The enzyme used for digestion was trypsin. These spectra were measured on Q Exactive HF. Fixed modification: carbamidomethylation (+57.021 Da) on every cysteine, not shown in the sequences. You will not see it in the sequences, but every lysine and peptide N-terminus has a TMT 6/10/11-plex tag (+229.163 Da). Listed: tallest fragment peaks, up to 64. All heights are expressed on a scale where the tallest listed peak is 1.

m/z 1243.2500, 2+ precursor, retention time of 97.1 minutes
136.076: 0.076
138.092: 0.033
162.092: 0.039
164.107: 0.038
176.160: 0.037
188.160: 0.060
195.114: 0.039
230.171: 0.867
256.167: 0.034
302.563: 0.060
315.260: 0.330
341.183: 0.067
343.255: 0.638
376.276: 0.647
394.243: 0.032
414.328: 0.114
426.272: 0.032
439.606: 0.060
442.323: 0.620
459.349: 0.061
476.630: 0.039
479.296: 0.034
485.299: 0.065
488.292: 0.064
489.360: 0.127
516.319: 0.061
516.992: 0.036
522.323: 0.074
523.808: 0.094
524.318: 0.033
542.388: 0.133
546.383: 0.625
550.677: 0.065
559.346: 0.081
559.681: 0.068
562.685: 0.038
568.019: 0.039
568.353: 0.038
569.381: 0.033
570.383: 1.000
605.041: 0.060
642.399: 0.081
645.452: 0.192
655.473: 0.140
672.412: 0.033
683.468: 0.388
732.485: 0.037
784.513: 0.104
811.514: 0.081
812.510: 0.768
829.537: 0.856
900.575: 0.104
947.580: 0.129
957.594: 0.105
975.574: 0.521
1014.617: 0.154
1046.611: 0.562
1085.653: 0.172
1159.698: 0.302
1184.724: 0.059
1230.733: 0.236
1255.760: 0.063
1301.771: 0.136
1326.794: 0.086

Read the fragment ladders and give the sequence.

The precursor's neutral mass is 2484.485 Da, given m/z 1243.2500 and charge 2+.

Series: y; read from: C-terminus; start: water plus a proton (19.018):
y1 376.276: +357.258 = K(+229.16)
y2 489.360: +113.084 = L/I
y3 546.383: +57.023 = G
y4 645.452: +99.069 = V
y5 732.485: +87.033 = S
y6 829.537: +97.052 = P
y7 900.575: +71.038 = A
y8 957.594: +57.019 = G
y9 1014.617: +57.023 = G
y10 1085.653: +71.036 = A
y11 1184.724: +99.071 = V
y12 1255.760: +71.036 = A
y13 1326.794: +71.034 = A
Step from the last y ion to MH+: 1158.70 = an unread stretch

For the b series, read from the N-terminus and start from a proton (1.007):
b1 343.255: +342.248 = L/I with the terminal +229.16
b2 442.323: +99.068 = V
b3 570.383: +128.060 = Q
b4 683.468: +113.085 = L/I
b5 812.510: +129.042 = E
b6 975.574: +163.064 = Y
b7 1046.611: +71.037 = A
b8 1159.698: +113.087 = L/I
b9 1230.733: +71.035 = A
b10 1301.771: +71.038 = A

The peptide comes out as LVQIEYALAAVAGGAPSVGIK, calculated mass 2484.472 Da. These steps cannot tell L from I.

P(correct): 0.99
Fragment matches: 570.383 b3, 230.171 intact tag, 829.537 y6, 812.510 b5, 376.276 y1, 343.255 b1, 546.383 y3, 442.323 b2, 1046.611 b7, 975.574 b6, 683.468 b4, 315.260 a1, 1159.698 b8, 1230.733 b9, 645.452 y4, 1085.653 y10, 1014.617 y9, 655.473 a4, 1301.771 b10, 542.388 a3, 947.580 a6, 489.360 y2, 414.328 a2, 957.594 y8, 784.513 a5, 900.575 y7, 1326.794 y13, 136.076 Y immonium, 341.183 PSVG internal, 1255.760 y12, 1184.724 y11, 732.485 y5, 256.167 ALA internal